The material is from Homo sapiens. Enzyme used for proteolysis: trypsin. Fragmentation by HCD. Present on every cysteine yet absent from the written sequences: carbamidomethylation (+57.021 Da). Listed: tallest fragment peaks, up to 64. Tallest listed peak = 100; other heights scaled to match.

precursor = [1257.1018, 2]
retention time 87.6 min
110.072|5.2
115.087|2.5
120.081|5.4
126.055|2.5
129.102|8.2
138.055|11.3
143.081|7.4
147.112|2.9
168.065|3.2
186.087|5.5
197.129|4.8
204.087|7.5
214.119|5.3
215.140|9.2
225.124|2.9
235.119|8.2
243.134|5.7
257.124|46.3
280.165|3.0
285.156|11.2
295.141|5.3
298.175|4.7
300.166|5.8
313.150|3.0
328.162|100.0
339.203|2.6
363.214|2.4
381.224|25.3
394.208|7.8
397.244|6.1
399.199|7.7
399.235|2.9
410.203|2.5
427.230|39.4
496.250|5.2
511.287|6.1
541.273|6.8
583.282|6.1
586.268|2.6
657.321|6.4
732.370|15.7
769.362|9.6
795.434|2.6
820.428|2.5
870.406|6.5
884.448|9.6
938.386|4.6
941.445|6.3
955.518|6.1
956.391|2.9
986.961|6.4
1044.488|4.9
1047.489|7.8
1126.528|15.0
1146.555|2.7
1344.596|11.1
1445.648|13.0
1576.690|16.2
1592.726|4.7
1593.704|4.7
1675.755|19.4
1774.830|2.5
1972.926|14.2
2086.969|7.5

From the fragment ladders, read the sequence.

Precursor m/z 1257.1018 at 2+ works out to 2512.189 Da neutral mass.

y series, C-terminal residue first, counted from water plus a proton (19.018):
y1 147.112: +128.094 = K
y3 381.224: +234.112 = a mass that would fit A + Y, or F + S, or H + P
y4 496.250: +115.026 = D
y5 583.282: +87.032 = S
y6 769.362: +186.080 = W
y7 870.406: +101.044 = T
y8 941.445: +71.039 = A
y10 1126.528: +185.083 = a mass that would fit A + N, or G + Q
y12 1344.596: +218.068 = a mass that would fit A + M(+15.99), or M + S
y13 1445.648: +101.052 = T
y14 1576.690: +131.042 = M
y15 1675.755: +99.065 = V
y16 1774.830: +99.075 = V
y18 1972.926: +198.096 = a mass that would fit P + T
y19 2086.969: +114.043 = N
Last y -> MH+ (whole peptide): 426.23 = residues not identified by this step

We read the b series from the N-terminus, starting from a proton (1.007):
b 143.081: +142.074 = possibly A + A
b 257.124: +114.043 = N
b 328.162: +71.038 = A
b 427.230: +99.068 = V
b 541.273: +114.043 = N

Result: [142.074]NAVN[198.096]VVMT[218.068][185.083]ATWSD[234.112]K, incomplete where a mass is shown.

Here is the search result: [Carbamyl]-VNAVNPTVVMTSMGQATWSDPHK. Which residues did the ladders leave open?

Gap 142.074 -> [Carbamyl]-V (142.074)
Gap 198.096 -> PT (198.100)
Gap 218.068 -> SM (218.073)
Gap 185.083 -> GQ (185.080)
Gap 234.112 -> PH (234.112)
Calculated mass 2512.184 Da; observed 2512.189 Da.

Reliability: 0.99
Peak identities:
| m/z | ion |
|---|---|
| 110.072 | imm(H) |
| 115.087 | a1 |
| 129.102 | y1-H2O |
| 143.081 | b1 |
| 147.112 | y1 |
| 186.087 | internal NA |
| 214.119 | internal VN |
| 235.119 | internal PH |
| 257.124 | b2 |
| 280.165 | internal PTV-H2O |
| 285.156 | internal NAV |
| 295.141 | internal NPT-H2O |
| 298.175 | internal PTV |
| 300.166 | a3 |
| 313.150 | internal NPT |
| 328.162 | b3 |
| 363.214 | y3-H2O |
| 381.224 | y3 |
| 397.244 | internal PTVV |
| 399.199 | internal NAVN |
| 399.235 | a4 |
| 410.203 | b4-NH3 |
| 427.230 | b4 |
| 496.250 | y4 |
| 541.273 | b5 |
| 583.282 | y5 |
| 769.362 | y6 |
| 820.428 | b8-H2O |
| 870.406 | y7 |
| 941.445 | y8 |
| 986.961 | y18 2+ |
| 1126.528 | y10 |
| 1344.596 | y12 |
| 1445.648 | y13 |
| 1576.690 | y14 |
| 1675.755 | y15 |
| 1774.830 | y16 |
| 1972.926 | y18 |
| 2086.969 | y19 |